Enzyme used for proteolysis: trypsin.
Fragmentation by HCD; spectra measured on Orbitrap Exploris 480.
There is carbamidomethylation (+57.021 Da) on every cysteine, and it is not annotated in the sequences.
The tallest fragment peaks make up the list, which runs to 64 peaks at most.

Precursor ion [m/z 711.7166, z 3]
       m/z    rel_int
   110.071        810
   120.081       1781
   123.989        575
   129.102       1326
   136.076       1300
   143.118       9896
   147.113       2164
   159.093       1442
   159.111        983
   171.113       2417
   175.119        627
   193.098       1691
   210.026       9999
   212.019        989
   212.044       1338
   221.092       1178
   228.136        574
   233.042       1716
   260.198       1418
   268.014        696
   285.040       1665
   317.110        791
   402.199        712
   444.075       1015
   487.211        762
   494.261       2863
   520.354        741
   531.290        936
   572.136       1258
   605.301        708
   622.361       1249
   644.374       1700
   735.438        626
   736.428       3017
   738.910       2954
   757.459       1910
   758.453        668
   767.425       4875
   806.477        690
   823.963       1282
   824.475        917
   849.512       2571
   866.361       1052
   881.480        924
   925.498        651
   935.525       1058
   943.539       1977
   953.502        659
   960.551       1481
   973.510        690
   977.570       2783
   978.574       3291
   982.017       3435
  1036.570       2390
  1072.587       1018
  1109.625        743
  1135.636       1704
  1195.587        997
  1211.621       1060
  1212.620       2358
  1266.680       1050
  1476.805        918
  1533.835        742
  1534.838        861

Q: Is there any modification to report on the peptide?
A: No modification to report.

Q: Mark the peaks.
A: 147.113 -> y1 +K | 494.261 -> y4 +PYS | 622.361 -> y5 +K | 735.438 -> y6 +L | 806.477 -> y7 +A | 935.525 -> y8 +E | 1036.570 -> y9 +T | 1135.636 -> y10 +V | 1266.680 -> y11 +M | 1476.805 -> y13 +PL | 738.910 -> y13++ | 1533.835 -> y14 +G | 767.425 -> y14++ | 823.963 -> y15++ +L | 881.480 -> y16++ +D | 953.502 -> y18++ +GS | 982.017 -> y19++ +G | 171.113 -> b2 +GI | 228.136 -> b3 +G | 487.211 -> b6 +GSD | 129.102 -> y1-H2O | 973.510 -> y19-NH3++ | 143.118 -> a2 | 317.110 -> internal-GGSD | 136.076 -> Y immonium | 1534.838 -> y14 isotope

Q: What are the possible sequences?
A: GIGGSDLGPLMVTEALKPYSK
Confidence: 99%

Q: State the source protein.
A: Glucose-6-phosphate isomerase (Gpi, P06745), residues 156 to 176; the same sequence is also encoded elsewhere (other genes: 1).

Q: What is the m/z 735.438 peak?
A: The annotation at m/z 735.438 is y6, which stands for the last 6 residues (LKPYSK), charge 1+.